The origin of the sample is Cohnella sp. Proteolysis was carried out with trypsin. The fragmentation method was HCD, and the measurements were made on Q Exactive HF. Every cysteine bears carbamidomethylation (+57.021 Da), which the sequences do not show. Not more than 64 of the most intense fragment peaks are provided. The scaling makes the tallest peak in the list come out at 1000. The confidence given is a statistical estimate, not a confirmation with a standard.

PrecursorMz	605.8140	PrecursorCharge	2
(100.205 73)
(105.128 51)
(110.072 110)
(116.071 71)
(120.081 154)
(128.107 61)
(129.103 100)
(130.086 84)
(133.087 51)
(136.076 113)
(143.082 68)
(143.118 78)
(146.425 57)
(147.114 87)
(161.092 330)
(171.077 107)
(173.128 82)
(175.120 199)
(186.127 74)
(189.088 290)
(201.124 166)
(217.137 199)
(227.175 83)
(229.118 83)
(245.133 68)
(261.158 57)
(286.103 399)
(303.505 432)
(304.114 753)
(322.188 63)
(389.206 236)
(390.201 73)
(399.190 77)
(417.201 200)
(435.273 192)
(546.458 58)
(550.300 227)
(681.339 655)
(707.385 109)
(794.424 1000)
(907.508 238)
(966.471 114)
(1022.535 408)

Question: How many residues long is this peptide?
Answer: 10 amino acid residues.

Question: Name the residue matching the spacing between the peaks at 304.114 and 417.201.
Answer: A residue mass of 113.084, that of leucine or isoleucine (L/I), matches the observed gap of 113.087.

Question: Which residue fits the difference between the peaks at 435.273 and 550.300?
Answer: Subtraction gives 115.027, which matches the residue mass of aspartate (D) (115.027).

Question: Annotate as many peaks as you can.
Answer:
175.120: y1+
322.188: y2+
435.273: y3+
550.300: y4+
681.339: y5+
794.424: y6+
907.508: y7+
1022.535: y8+
189.088: b2+
304.114: b3+
417.201: b4+
389.206: y6-NH3++
171.077: b2-H2O+
286.103: b3-H2O+
399.190: b4-H2O+
161.092: a2+
201.124: internal DI-CO
217.137: internal IM-CO
227.175: internal II
229.118: internal DI
245.133: internal IM
261.158: internal IF
120.081: imm. F

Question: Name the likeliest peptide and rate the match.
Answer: TSDIIMDIFR
Match confidence: 99%
Other candidates: none

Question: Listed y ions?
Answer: y1, y2, y3, y4, y5, y6, y7 and y8.

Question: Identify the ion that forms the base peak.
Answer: m/z 794.424, ion y6+, the last 6 residues (IMDIFR), charge 1+.

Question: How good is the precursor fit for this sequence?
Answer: +5.8 ppm, based on a calculated m/z of 605.8105.